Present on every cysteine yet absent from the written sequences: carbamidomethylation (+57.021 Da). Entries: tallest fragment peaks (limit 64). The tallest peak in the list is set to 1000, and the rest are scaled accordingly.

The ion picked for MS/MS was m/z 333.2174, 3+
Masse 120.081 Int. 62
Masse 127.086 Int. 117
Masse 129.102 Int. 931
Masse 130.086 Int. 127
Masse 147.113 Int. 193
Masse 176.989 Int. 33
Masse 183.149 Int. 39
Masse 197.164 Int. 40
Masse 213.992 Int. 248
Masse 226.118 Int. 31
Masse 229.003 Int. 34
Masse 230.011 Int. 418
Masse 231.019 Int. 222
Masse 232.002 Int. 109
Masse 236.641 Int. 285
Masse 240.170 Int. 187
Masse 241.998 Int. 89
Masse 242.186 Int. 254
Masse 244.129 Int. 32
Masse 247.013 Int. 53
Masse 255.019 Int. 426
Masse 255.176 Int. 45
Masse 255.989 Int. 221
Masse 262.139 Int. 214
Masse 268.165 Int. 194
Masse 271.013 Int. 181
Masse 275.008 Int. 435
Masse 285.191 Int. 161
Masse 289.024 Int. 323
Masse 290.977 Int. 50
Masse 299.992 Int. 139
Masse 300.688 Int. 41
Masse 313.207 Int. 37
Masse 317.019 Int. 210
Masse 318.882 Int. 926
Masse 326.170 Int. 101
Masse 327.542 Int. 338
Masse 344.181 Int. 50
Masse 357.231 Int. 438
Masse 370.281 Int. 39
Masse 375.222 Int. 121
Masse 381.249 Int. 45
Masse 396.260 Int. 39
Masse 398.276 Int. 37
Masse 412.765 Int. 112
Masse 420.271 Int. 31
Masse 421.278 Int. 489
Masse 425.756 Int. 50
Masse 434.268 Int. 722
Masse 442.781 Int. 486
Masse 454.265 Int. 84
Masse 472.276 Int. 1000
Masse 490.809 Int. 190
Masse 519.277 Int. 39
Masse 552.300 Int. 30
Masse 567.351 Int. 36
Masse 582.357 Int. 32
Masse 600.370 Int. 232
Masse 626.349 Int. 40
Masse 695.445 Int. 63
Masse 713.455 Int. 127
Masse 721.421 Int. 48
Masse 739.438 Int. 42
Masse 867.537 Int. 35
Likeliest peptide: [Carbamyl]-IKLKPLDK
How sure: 99%
Mods: carbamylation on the N-terminus | Chemical formula: C46H84N12O12 | Intensity explained: 47% | Protein: bMERB domain-containing protein 1 (BMERB1, Q96MC5) | Location: 154-161 | Organism: Homo sapiens | Precursor neutral mass: 996.630 Da | Order not fixed by the main ion series: none
Annotation: y1 147.113, y2 262.139, y3 375.222, y4 472.276, y4^2 236.641, y5 600.370, y5^2 300.688, y6 713.455, y6^2 357.231, y7^2 421.278, b2 285.191, b3 398.276, y1-NH3 130.086, y2-H2O 244.129, y4-H2O 454.265, y5-H2O 582.357, y6-H2O 695.445, y7-NH3^2 412.765, b2-NH3 268.165, b3-NH3 381.249, b4-NH3^2 255.176, a1 129.102, a3 370.281, p-NH3^3 327.542, int. KL 242.186, int. PLD 326.170

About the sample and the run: Derived from Homo sapiens. Proteins were subjected to digestion with trypsin. Fragmentation was carried out by HCD.